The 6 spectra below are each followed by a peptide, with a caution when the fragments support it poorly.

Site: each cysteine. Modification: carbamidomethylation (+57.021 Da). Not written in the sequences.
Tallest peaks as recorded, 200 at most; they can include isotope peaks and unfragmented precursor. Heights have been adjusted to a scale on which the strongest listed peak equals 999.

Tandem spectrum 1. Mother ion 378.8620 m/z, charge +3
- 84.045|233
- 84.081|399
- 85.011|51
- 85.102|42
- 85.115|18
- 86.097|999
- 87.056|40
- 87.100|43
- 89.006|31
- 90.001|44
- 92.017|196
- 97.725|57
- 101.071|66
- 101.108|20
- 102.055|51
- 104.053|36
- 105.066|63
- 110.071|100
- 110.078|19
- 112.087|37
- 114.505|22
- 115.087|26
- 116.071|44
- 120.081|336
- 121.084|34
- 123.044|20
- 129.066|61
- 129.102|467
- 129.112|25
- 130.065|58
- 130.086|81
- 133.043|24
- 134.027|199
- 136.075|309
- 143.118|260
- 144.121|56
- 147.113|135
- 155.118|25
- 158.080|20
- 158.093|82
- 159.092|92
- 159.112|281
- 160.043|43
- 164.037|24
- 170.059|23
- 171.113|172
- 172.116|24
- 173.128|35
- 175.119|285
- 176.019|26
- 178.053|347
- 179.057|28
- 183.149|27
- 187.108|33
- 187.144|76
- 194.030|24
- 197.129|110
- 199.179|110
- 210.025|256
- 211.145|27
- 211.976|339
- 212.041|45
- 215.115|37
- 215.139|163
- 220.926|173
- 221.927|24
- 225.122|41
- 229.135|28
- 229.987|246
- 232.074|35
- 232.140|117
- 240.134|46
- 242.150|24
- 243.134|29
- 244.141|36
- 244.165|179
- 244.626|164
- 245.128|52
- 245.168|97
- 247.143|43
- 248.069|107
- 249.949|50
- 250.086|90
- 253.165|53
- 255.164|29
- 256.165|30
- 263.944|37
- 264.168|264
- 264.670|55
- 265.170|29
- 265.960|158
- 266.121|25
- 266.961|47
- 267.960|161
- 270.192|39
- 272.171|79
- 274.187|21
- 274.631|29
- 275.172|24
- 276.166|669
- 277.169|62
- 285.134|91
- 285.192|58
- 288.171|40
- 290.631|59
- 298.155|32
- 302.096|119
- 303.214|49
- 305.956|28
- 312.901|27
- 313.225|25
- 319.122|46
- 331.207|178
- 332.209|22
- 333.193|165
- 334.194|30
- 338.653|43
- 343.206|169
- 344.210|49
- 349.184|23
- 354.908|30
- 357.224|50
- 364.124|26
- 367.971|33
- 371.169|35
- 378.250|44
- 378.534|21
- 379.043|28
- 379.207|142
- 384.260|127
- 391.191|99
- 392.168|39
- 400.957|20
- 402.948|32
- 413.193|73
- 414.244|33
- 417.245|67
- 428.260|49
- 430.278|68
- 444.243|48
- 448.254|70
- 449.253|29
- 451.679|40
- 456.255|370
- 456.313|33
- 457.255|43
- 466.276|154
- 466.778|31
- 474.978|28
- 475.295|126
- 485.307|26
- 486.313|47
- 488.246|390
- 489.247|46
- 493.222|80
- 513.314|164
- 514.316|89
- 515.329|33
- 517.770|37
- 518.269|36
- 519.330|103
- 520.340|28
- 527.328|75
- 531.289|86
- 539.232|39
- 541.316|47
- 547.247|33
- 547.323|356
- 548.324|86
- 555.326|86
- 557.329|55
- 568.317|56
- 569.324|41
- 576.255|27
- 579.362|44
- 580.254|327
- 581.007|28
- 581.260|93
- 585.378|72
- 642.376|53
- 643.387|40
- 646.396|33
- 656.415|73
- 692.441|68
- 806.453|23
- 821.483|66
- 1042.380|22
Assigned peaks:
147.113	y(1) +K
333.193	y(2) +W
493.222	y(3) +C
580.254	y(4) +S
290.631	y(4)²⁺
270.192	b(2) +LR
456.255	b(4) +EG
555.326	b(5) +V
129.102	y(1)-H2O
130.086	y(1)-NH3
253.165	b(2)-NH3
428.260	a(4)
527.328	a(5)
84.045	E-H2O immonium
84.081	K-NH3 immonium
86.097	L/I immonium
101.108	K immonium
102.055	E immonium
112.087	R-NH3 immonium
129.112	R immonium
133.043	C(cam) immonium
159.092	W immonium
87.100	L/I immonium isotope
334.194	y(2) isotope
457.255	b(4) isotope
581.260	y(4) isotope
Leading candidate: LREGVSCWK (95%)
Modified residues: only the fixed ones | Calculated monoisotopic mass: 1133.5652 Da | Precursor error: -0.9 ppm | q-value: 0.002 | Precursor neutral mass: 1133.564 Da | Order not shown by the fragments: L1-R2, E3-G4

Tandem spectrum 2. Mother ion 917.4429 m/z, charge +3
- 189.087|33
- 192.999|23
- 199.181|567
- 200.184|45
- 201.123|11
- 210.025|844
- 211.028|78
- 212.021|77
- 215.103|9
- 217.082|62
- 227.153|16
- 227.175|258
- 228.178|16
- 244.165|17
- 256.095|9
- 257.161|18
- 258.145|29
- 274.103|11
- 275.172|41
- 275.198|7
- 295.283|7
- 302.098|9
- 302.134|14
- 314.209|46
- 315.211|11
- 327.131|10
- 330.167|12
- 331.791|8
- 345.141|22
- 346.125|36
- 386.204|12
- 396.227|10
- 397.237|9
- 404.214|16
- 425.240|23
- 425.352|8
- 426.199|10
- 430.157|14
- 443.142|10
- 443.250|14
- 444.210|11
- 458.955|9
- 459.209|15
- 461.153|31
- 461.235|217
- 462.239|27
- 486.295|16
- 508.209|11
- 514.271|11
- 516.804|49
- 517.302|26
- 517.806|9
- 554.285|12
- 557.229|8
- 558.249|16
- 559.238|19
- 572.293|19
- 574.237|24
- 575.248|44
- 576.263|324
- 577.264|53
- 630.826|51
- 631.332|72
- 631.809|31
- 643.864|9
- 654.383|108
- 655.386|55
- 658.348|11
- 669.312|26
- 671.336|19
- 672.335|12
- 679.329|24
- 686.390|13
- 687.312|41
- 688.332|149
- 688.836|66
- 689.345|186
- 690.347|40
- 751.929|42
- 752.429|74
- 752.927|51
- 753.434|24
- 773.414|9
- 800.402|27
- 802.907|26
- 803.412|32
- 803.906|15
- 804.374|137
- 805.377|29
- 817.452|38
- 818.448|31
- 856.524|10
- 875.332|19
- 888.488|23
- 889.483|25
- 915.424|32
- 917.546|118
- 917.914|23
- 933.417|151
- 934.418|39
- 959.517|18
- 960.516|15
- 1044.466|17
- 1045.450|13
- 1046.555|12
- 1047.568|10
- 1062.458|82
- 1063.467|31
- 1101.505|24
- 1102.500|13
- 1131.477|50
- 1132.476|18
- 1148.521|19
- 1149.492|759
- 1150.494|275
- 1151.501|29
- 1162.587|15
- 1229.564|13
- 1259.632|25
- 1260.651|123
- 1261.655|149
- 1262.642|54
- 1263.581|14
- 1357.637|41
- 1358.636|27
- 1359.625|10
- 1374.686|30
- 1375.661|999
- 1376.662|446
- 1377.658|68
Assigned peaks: nothing assigned
Leading candidate: no peptide assigned
Precursor neutral mass: 2749.307 Da

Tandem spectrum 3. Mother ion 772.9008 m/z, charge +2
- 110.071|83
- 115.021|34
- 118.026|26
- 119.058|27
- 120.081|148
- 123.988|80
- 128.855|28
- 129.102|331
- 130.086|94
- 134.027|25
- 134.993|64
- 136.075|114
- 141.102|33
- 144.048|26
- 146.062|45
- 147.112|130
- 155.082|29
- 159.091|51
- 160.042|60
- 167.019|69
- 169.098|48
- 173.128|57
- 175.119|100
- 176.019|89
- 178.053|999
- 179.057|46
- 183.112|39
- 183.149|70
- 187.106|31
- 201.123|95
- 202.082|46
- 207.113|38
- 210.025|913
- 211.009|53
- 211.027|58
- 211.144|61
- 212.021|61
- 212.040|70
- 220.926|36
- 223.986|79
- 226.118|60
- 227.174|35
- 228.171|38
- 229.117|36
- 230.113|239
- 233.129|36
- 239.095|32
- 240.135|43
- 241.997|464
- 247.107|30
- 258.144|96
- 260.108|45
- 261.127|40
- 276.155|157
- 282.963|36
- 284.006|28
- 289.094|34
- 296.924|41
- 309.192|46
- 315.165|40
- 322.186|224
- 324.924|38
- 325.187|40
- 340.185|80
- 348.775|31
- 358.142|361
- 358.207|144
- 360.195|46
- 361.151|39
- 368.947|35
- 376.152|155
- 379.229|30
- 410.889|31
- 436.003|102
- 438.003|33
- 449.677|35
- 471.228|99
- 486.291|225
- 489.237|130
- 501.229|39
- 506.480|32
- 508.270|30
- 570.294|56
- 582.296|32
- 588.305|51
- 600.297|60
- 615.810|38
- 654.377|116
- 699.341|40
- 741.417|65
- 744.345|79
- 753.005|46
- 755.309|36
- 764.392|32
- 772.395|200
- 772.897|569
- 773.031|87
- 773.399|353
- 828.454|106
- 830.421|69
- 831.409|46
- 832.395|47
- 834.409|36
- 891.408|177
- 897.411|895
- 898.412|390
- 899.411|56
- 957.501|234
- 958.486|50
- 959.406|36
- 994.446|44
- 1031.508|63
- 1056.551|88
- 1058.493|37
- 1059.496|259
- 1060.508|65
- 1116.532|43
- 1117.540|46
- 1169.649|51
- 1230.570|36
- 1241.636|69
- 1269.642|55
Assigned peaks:
147.112	y(1) +K
276.155	y(2) +E
957.501	y(8)
489.237	b(5)
588.305	b(6) +V
1269.642	b(12)
129.102	y(1)-H2O
130.086	y(1)-NH3
258.144	y(2)-H2O
570.294	b(6)-H2O
764.392	prec-NH3²⁺
772.897	prec²⁺
120.081	F immonium
773.399	prec²⁺ isotope
Leading candidate: KTDGSVTFSKFAEK (30%)
Precursor neutral mass: 1543.787 Da

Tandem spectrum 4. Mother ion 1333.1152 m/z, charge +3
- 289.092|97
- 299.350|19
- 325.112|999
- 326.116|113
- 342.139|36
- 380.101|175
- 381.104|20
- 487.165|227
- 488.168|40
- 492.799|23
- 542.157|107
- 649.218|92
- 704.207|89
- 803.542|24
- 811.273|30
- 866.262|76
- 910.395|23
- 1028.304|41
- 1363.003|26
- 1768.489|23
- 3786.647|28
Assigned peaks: nothing assigned
Leading candidate: unknown
Precursor neutral mass: 3996.324 Da

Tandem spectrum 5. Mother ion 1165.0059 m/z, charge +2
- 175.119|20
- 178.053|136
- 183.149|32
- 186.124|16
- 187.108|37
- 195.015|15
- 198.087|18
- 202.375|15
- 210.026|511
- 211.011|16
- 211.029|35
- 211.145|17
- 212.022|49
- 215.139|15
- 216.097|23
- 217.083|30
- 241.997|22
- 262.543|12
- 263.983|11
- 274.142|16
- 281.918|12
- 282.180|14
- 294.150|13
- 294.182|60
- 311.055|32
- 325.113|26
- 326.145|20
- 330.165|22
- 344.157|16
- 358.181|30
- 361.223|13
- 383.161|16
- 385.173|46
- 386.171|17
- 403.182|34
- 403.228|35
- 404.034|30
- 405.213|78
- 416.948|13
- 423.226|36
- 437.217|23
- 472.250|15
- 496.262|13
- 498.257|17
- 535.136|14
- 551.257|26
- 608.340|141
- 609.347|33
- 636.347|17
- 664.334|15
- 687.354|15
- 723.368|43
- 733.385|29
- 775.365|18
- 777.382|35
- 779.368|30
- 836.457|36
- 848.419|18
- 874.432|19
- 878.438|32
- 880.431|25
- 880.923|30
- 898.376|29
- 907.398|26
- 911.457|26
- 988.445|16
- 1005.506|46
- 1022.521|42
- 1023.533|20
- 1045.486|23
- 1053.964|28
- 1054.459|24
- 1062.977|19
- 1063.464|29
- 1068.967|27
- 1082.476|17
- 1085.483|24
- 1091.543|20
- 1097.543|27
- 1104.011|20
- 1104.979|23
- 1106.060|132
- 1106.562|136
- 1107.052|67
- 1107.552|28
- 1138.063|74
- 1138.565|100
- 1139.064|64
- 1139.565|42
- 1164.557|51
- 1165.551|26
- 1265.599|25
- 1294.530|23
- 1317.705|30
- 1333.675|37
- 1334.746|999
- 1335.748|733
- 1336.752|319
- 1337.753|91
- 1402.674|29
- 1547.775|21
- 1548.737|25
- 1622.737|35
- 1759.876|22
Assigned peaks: nothing assigned
Leading candidate: unidentified
Precursor neutral mass: 2327.997 Da

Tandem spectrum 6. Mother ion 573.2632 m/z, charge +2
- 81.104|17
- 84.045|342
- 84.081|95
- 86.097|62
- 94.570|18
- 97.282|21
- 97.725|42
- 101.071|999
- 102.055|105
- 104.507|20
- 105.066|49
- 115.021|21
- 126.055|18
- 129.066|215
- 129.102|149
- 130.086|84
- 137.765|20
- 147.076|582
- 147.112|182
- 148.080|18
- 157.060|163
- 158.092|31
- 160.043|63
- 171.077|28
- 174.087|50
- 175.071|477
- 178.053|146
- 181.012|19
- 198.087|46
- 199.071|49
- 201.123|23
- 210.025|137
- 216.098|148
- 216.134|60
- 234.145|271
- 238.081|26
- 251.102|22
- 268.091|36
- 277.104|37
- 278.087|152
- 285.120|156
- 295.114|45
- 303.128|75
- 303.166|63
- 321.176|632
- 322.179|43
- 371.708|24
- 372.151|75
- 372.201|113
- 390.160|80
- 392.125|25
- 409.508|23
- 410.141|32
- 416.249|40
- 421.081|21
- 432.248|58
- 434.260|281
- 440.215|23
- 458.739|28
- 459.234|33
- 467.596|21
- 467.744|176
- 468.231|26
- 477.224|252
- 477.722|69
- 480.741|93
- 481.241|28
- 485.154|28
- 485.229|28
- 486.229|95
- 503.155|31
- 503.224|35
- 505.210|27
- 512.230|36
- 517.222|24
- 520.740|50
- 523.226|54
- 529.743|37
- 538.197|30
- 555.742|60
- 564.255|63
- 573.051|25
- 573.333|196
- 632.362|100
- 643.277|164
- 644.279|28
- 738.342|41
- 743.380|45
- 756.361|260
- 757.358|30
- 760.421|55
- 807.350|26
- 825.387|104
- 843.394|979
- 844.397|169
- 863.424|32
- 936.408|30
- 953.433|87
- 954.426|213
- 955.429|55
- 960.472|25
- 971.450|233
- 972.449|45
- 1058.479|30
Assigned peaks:
147.112	y(1) +K
756.361	y(7)
843.394	y(8) +S
971.450	y(9) +Q
486.229	y(9)²⁺
1058.479	y(10) +S
529.743	y(10)²⁺
175.071	b(2) +SS
303.128	b(3) +Q
390.160	b(4) +S
129.102	y(1)-H2O
130.086	y(1)-NH3
825.387	y(8)-H2O
953.433	y(9)-H2O
954.426	y(9)-NH3
477.224	y(9)-H2O²⁺
520.740	y(10)-H2O²⁺
157.060	b(2)-H2O
285.120	b(3)-H2O
372.151	b(4)-H2O
147.076	a(2)
564.255	prec-H2O²⁺
198.087	internal SQ-H2O
216.098	internal SQ
84.045	Q-NH3 immonium
84.081	K-NH3 immonium
101.071	Q immonium
148.080	a(2) isotope
477.722	y(9)-H2O²⁺ isotope
757.358	y(7) isotope
844.397	y(8) isotope
955.429	y(9)-NH3 isotope
972.449	y(9) isotope
Leading candidate: SSQSVAS(+79.97)SGKK (35%); alternatively SSQSVASS(+79.97)GKK (15%)
Precursor neutral mass: 1144.512 Da

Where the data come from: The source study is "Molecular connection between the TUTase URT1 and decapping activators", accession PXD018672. Sample: Arabidopsis thaliana. Digestion was done with trypsin.